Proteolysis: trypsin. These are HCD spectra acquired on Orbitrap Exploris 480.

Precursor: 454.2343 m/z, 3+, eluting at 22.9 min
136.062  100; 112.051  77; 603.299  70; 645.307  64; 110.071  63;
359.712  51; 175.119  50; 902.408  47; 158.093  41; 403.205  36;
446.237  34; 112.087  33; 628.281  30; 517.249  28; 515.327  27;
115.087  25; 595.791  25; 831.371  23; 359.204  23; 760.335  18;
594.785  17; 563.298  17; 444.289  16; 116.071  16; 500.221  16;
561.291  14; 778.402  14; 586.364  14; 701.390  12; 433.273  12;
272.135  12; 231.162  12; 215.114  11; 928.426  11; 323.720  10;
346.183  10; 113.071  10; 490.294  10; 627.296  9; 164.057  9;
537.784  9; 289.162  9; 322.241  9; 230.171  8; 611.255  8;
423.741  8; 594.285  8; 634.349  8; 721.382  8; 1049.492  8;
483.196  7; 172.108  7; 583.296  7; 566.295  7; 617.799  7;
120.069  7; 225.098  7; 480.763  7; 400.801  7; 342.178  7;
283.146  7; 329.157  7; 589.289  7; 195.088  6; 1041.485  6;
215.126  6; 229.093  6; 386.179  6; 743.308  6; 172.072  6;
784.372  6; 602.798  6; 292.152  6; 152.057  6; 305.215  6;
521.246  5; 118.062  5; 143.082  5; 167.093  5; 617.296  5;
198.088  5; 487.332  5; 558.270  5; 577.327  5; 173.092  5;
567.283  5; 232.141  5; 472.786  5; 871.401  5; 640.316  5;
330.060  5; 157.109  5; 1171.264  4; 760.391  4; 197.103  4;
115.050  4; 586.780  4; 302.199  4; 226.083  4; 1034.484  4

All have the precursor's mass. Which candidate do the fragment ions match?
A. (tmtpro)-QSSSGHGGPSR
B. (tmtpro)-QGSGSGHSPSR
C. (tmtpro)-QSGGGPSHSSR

Pick B, (tmtpro)-QGSGSGHSPSR. b and y ion matches: 4 for A, 15 for B and 6 for C.

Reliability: 0.99
Peaks accounted for: {"y1 +R": 175.119, "y3 +PS": 359.204, "y4 +S": 446.237, "y5 +H": 583.296, "y5^2": 292.152, "y6 +G": 640.316, "y8 +GS": 784.372, "y9 +S": 871.401, "y10 +G": 928.426, "b1 +(tmtpro)-Q": 433.273, "b2 +G": 490.294, "b3 +S": 577.327, "b4 +G": 634.349, "b5 +S": 721.382, "b6 +G": 778.402, "y1-H2O": 157.109, "y1-NH3": 158.093, "y3-NH3": 342.178, "y5-H2O^2": 283.146, "b6-H2O": 760.391, "immonium H": 110.071, "immonium R-NH3": 112.087, "intact tag": 305.215}
Likely co-fragmented peptide: (tmtpro)-RAADQNGGGGR/3 at m/z 454.91, with y2 232.141, y3 289.162, y4 346.183, y5 403.205, y6 517.249, y7 645.307, y8 760.335, y9 831.371, y10 902.408